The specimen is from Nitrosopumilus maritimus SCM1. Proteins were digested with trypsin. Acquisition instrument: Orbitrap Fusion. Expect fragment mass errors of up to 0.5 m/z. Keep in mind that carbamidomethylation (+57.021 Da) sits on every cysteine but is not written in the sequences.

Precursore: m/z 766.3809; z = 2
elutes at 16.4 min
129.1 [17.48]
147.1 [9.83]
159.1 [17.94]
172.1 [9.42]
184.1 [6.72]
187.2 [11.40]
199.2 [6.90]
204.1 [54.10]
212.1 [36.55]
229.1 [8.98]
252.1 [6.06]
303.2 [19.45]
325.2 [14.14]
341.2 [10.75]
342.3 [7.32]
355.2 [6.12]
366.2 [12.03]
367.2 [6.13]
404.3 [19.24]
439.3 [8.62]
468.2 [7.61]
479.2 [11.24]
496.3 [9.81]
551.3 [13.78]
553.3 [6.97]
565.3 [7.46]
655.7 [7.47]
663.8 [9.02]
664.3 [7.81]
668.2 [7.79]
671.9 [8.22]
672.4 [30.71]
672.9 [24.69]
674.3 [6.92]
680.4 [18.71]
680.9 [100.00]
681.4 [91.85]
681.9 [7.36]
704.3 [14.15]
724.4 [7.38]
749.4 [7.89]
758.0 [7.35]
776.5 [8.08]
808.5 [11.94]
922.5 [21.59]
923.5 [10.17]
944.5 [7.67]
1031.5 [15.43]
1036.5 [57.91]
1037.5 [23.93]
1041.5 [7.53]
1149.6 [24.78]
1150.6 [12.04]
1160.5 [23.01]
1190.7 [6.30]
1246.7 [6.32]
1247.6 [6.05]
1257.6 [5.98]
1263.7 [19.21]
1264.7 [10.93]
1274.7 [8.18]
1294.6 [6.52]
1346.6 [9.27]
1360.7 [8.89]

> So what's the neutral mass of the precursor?
1530.747 Da, found by subtracting 1.00728 from the m/z and multiplying the difference by 2.

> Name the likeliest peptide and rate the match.
GNPNLNNQEFTVGK
Match probability: 0.99

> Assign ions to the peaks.
y1+ = 147.1, y2+ = 204.1, y3+ = 303.2, y4+ = 404.3, y5+ = 551.3, y6+ = 680.4, y7+ = 808.5, y8+ = 922.5, y9+ = 1036.5, y10+ = 1149.6, y11+ = 1263.7, y12+ = 1360.7, y12++ = 680.9, b2+ = 172.1, b5+ = 496.3, b7+ = 724.4, y1-H2O+ = 129.1, y2-NH3+ = 187.2, y11-NH3+ = 1246.7, y12-H2O++ = 671.9, b3-NH3+ = 252.1, b4-NH3+ = 366.2, b5-NH3+ = 479.2, a4+ = 355.2, a5+ = 468.2, y8+ 13C = 923.5, y9+ 13C = 1037.5, y10+ 13C = 1150.6, y11-NH3+ 13C = 1247.6, y11+ 13C = 1264.7

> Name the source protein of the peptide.
Uncharacterized protein (Nmar_1363, A9A2M0), residues 236 to 249.

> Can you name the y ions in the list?
y1, y2, y3, y4, y5, y6, y7, y8, y9, y10, y11 and y12.